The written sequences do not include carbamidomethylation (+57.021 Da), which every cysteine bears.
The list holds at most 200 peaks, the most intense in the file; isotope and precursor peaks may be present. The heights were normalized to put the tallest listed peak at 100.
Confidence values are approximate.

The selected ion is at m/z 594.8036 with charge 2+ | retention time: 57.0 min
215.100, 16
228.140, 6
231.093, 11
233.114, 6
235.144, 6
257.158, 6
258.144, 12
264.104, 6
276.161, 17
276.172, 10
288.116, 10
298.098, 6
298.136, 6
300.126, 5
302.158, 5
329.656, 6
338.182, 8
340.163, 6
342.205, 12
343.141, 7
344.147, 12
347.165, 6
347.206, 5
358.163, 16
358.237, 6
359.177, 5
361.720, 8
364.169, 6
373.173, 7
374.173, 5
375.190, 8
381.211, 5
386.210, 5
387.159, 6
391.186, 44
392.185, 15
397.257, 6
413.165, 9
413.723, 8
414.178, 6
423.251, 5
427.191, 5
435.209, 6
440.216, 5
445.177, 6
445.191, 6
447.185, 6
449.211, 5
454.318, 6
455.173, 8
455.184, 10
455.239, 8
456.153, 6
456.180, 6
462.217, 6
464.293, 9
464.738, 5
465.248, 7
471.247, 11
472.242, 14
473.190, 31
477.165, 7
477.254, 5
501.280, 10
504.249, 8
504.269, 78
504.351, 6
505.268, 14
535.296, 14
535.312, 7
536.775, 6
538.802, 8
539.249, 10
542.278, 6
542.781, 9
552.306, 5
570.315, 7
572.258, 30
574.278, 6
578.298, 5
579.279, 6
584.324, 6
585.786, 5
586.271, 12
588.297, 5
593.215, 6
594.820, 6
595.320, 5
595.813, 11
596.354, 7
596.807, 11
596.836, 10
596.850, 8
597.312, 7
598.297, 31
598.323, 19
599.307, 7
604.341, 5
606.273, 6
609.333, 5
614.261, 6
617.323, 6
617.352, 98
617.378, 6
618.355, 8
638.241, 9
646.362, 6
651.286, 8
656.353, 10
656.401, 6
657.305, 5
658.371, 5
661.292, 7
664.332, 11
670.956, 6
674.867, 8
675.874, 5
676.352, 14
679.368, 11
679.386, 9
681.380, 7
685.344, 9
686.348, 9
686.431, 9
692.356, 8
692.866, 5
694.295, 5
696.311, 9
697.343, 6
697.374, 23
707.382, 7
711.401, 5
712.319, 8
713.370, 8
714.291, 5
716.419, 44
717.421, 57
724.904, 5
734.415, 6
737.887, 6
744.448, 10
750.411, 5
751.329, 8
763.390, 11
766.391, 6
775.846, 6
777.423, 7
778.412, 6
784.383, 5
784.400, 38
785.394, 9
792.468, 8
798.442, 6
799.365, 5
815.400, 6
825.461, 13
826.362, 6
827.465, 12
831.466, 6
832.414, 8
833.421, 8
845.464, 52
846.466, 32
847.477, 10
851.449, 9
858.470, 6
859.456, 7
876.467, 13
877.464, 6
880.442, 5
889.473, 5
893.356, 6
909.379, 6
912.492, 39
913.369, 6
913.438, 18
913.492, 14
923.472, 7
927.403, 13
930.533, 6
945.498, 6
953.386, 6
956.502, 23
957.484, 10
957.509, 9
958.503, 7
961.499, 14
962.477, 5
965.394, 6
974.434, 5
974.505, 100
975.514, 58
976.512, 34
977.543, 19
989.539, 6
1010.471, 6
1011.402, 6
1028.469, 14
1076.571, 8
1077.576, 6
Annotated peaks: nothing assigned
ID: unknown

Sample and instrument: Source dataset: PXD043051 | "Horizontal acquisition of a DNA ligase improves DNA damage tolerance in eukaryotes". The biological source of the sample is Adineta vaga. Sample details: material: whole animal soluble protein extract. Protein digestion was performed with trypsin. What were the spectra measured on? timsTOF Pro.